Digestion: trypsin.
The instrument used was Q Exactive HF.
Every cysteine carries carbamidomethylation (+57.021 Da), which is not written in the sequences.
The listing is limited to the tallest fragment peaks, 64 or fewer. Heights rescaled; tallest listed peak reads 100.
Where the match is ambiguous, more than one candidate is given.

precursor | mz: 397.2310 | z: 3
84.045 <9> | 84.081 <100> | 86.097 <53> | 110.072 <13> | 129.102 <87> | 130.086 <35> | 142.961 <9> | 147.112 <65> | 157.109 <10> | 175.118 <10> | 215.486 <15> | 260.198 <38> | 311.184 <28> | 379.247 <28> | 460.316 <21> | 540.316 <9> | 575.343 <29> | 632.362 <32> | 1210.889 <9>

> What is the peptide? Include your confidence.
KKAETGDTVLK [near certain, 99%]

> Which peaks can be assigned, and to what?
84.045 = Imm-E-H2O, 84.081 = Imm-K-NH3, 86.097 = Imm-L/I, 129.102 = b_2²⁺, 130.086 = y_1-NH3, 147.112 = y_1, 260.198 = y_2, 460.316 = y_4, 540.316 = b_5-H2O, 575.343 = y_5, 632.362 = y_6